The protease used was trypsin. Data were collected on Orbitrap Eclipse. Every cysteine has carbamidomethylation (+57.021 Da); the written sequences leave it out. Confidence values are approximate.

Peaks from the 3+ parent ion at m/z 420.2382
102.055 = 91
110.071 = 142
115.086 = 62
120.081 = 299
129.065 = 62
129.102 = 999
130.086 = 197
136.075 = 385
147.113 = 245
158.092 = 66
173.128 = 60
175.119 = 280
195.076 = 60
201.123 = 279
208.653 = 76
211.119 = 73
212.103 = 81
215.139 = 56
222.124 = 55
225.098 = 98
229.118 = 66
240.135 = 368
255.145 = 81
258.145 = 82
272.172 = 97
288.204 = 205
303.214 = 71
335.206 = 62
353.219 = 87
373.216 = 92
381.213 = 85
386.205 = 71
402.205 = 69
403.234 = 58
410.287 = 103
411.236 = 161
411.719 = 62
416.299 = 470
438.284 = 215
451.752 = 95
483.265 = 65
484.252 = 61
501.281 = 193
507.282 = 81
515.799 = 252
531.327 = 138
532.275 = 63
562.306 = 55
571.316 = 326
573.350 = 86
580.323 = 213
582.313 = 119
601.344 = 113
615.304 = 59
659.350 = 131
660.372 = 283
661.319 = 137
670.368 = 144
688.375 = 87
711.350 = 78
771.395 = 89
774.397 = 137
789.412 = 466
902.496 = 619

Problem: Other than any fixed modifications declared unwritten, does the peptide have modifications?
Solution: No reportable modification.

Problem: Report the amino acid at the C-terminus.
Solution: Lysine, i.e. K.

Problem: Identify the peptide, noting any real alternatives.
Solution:
- VEKLEEDLRK [0.99]

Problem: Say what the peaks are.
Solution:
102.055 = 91 immonium E
110.071 = 142 ?
115.086 = 62 ?
120.081 = 299 ?
129.065 = 62 ?
129.102 = 999 y(1)-H2O
130.086 = 197 y(1)-NH3
136.075 = 385 ?
147.113 = 245 y(1)
158.092 = 66 ?
173.128 = 60 ?
175.119 = 280 ?
195.076 = 60 ?
201.123 = 279 a(2)
208.653 = 76 y(3)++
211.119 = 73 ?
212.103 = 81 ?
215.139 = 56 ?
222.124 = 55 ?
225.098 = 98 ?
229.118 = 66 b(2)
240.135 = 368 int(EK-H2O)
255.145 = 81 ?
258.145 = 82 int(EK)
272.172 = 97 ?
288.204 = 205 ?
303.214 = 71 y(2)
335.206 = 62 ?
353.219 = 87 ?
373.216 = 92 ?
381.213 = 85 ?
386.205 = 71 y(6)-H2O++
402.205 = 69 ?
403.234 = 58 ?
410.287 = 103 ?
411.236 = 161 ?
411.719 = 62 ?
416.299 = 470 y(3)
438.284 = 215 ?
451.752 = 95 y(7)++
483.265 = 65 ?
484.252 = 61 ?
501.281 = 193 ?
507.282 = 81 y(8)-NH3++
515.799 = 252 y(8)++
531.327 = 138 y(4)
532.275 = 63 ?
562.306 = 55 ?
571.316 = 326 y(9)-H2O++
573.350 = 86 ?
580.323 = 213 y(9)++
582.313 = 119 b(5)-NH3
601.344 = 113 ?
615.304 = 59 ?
659.350 = 131 ?
660.372 = 283 y(5)
661.319 = 137 ?
670.368 = 144 ?
688.375 = 87 ?
711.350 = 78 b(6)-NH3
771.395 = 89 y(6)-H2O
774.397 = 137 ?
789.412 = 466 y(6)
902.496 = 619 y(7)
Looks chimeric with: ARPIYSAQTPR (3+), giving 175.119 [y(1)]; 272.172 [y(2)]; 438.284 [b(4)]; 501.281 [y(4)]; 601.344 [b(5)]; 659.350 [y(6)]; 688.375 [b(6)]